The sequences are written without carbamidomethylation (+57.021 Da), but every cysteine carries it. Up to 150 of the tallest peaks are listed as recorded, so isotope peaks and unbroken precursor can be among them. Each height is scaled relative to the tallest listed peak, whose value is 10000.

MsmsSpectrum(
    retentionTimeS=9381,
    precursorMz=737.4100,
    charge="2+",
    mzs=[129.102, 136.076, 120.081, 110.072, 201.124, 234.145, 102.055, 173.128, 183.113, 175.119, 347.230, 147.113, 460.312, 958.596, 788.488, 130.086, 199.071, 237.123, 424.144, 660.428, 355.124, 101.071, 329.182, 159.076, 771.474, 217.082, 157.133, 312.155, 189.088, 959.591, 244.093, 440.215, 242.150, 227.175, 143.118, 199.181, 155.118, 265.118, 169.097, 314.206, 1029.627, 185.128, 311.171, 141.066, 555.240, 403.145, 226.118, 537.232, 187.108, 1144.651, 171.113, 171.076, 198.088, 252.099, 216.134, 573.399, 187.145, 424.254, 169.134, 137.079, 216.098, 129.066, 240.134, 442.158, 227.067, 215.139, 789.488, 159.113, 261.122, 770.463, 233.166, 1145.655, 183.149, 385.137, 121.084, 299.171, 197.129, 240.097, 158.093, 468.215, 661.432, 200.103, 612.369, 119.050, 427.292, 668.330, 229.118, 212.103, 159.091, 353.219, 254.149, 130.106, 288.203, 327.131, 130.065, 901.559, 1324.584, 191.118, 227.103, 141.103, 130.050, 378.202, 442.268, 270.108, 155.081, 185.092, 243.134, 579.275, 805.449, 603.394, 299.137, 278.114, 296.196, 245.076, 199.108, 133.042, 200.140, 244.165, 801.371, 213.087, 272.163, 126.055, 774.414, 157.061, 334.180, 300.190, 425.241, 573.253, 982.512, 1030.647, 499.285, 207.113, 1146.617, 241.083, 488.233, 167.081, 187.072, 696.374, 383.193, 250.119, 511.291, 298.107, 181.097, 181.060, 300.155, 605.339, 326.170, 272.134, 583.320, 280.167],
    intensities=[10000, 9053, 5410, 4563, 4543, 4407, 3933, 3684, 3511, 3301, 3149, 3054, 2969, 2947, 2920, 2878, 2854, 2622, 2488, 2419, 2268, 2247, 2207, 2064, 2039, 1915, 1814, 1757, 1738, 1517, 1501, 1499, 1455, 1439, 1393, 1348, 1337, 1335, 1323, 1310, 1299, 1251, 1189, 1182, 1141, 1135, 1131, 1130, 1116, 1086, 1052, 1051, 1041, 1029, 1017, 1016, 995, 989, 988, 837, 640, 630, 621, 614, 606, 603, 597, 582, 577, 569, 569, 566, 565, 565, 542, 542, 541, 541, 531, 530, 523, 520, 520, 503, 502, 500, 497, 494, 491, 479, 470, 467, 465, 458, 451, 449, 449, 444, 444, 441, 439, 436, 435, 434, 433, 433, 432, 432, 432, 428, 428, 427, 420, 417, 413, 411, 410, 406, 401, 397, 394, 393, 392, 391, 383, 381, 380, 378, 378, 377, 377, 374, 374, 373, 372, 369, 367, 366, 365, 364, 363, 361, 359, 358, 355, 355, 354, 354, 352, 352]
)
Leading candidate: LSEN[Deamidated]AGIQSLLLSK
Conf.: 0.99
Molecular formula: C64H112N16O23
Calculated monoisotopic mass: 1472.8086 Da
Matched intensity: 43%
Cleavages seen: 12 of 13
Protein match: Ankycorbin (RAI14, Q9P0K7)
Neutral mass: 1472.805 Da
Order not shown by the fragments: L1-S2
Matched peaks: 101.071 (imm Q), 102.055 (imm E), 129.102 (y1-H2O), 130.086 (y1-NH3), 147.113 (y1), 173.128 (a2), 183.113 (b2-H2O), 201.124 (b2), 216.134 (y2-H2O), 234.145 (y2), 242.150 (int AGI), 244.093 (int N[Deamidated]AG), 296.196 (int SLL-H2O), 299.171 (int GIQ), 311.171 (int IQS-H2O), 312.155 (b3-H2O), 314.206 (int SLL), 329.182 (int IQS), 347.230 (y3), 403.145 (int SEN[Deamidated]A), 427.292 (int SLLL), 442.268 (int IQSL), 460.312 (y4), 555.240 (b6-H2O), 573.253 (b6), 573.399 (y5), 660.428 (y6), 661.432 (y6 13C), 668.330 (b7-H2O), 788.488 (y7), 789.488 (y7 13C), 901.559 (y8), 958.596 (y9), 959.591 (y9 13C), 1029.627 (y10), 1144.651 (y11), 1145.655 (y11 13C)

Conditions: This sample is of Homo sapiens origin. Experimental condition: material: primary fibroblasts; treatment: untreated control; extract: nuclear protein fraction; method: LC-MS/MS Q Exactive, data-dependent, label-free. Protease used: trypsin. Fragmentation: HCD.